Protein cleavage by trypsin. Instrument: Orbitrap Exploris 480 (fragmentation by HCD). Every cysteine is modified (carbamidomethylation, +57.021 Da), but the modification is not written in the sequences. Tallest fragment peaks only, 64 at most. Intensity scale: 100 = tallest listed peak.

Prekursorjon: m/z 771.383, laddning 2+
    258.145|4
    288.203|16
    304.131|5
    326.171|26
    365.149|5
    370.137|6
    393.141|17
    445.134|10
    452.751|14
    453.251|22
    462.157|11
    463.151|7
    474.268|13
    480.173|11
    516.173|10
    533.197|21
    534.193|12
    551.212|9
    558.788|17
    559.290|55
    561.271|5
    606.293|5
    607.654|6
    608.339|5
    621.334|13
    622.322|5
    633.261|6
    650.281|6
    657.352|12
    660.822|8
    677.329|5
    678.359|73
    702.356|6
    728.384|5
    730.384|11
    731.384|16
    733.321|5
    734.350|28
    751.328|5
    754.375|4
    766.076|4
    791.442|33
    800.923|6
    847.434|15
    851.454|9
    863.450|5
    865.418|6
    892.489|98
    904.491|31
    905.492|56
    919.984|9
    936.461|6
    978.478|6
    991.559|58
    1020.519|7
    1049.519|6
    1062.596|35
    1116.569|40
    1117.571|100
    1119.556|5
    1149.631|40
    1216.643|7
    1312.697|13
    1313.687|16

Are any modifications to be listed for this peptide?
No modifications to list.

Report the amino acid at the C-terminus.
That is arginine (R).

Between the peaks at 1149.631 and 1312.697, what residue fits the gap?
The spacing comes out at 163.066. That corresponds to tyrosine (Y), residue mass 163.063.

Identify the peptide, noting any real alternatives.
1) DNYSAVTIGFGEIR (prob. 99%)

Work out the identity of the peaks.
{"258.145": "internal-SAV", "288.203": "y2", "365.149": "a3", "393.141": "b3", "463.151": "b4-NH3", "474.268": "y4", "480.173": "b4", "533.197": "b5-H2O", "551.212": "b5", "621.334": "y5", "650.281": "b6", "678.359": "y6", "733.321": "b7-H2O", "751.328": "b7", "791.442": "y7", "892.489": "y8", "991.559": "y9", "1062.596": "y10", "1149.631": "y11", "1312.697": "y12"}

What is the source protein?
Large ribosomal subunit protein uL3 (rplC, Q1D706), residues 43 to 56.

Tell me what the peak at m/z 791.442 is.
m/z 791.442 is y7: the last 7 residues (IGFGEIR), charge 1+.